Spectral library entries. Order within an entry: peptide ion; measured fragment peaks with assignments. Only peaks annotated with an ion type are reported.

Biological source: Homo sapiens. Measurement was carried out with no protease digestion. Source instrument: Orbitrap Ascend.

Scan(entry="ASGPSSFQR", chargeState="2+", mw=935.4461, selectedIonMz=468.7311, ms2={120.081: (115, "imm(F)"), 127.087: (77, "internal GP-CO"), 155.082: (37, "internal GP"), 157.098: (35, "internal PS-CO"), 159.077: (45, "b2"), 175.119: (75, "y1"), 185.093: (30, "internal PS"), 198.087: (71, "b3-H2O"), 242.114: (37, "internal SGP"), 303.178: (34, "y2"), 380.691: (71, "y7-H2O^2"), 433.213: (42, "y8^2"), 450.245: (144, "y3"), 459.725: (46, "precursor-H2O^2"), 606.301: (91, "y5-H2O"), 624.311: (563, "y5"), 721.365: (999, "y6"), 778.387: (583, "y7"), 865.424: (37, "y8")})
ID confidence: confident